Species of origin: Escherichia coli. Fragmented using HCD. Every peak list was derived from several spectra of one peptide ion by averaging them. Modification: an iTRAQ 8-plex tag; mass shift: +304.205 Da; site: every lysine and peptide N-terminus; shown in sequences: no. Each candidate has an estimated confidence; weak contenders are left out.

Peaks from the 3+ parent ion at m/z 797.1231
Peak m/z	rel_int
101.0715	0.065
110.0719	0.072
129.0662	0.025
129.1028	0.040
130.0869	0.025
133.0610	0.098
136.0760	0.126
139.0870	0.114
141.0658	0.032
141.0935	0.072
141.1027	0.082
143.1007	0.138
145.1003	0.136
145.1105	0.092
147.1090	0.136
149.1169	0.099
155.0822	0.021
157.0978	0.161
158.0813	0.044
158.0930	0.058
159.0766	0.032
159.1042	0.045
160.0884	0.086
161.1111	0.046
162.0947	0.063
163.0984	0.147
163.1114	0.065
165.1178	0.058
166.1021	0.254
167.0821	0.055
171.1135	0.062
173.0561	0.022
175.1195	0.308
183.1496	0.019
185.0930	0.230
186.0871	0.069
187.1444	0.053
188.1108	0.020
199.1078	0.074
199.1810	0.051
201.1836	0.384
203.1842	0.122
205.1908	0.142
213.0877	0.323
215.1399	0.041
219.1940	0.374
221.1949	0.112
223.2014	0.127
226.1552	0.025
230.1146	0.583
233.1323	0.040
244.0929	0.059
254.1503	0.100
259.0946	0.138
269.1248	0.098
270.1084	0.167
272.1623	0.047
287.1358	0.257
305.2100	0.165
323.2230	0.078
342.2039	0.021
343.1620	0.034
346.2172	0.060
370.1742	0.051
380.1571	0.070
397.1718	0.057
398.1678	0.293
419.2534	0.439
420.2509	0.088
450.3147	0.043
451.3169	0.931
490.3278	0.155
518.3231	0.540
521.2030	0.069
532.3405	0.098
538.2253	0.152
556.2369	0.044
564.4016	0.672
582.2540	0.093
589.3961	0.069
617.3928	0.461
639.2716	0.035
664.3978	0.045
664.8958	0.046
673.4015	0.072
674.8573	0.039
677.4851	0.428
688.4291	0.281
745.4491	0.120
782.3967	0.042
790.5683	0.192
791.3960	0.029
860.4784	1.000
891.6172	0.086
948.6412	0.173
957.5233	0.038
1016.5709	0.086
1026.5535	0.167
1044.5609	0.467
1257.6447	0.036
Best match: NVVAGDPSPDGQGTLLIK
Probability: 99%
Other contenders: -
PTMs: only the fixed ones | Chemical formula: C91[13C]14H177N27[15N]2O33 | Calculated monoisotopic mass: 2388.3474 Da | Intensity explained: 63% | Backbone bonds with an ion: 14 of 17 | Residues the ladder does not order: P9-Q12
Matched peaks: 101.0715: imm(Q), 129.0662: internal AG, 141.0658: internal GT-H2O, 157.0978: internal PS-CO, 158.0930: internal GQ-CO, 159.0766: internal GT, 167.0821: internal PS-H2O, 171.1135: internal VA, 173.0561: internal GD, 185.0930: internal PS, 186.0871: internal GQ, 187.1444: internal TL-CO, 213.0877: internal DP, 215.1399: internal TL, 244.0929: internal AGD, 254.1503: internal GTL-H2O, 269.1248: internal QGT-H2O, 270.1084: internal GDP, 272.1623: internal GTL, 287.1358: internal QGT, 305.2100: whole tag, 343.1620: internal VAGD, 397.1718: internal DPSP, 398.1678: internal PDGQ, 419.2534: b1+, 420.2509: b1+ isotope, 451.3169: y1+, 490.3278: a2+, 518.3231: b2+, 556.2369: internal PDGQGT, 564.4016: y2+, 582.2540: internal PSPDGQ, 589.3961: a3+, 617.3928: b3+, 664.3978: y10-H2O++, 664.8958: y10-H2O++ isotope, 673.4015: y10++, 677.4851: y3+, 688.4291: b4+, 745.4491: b5+, 790.5683: y4+, 860.4784: b6+, 891.6172: y5+, 948.6412: y6+, 957.5233: b7+, 1016.5709: a8+, 1026.5535: b8-H2O+, 1044.5609: b8+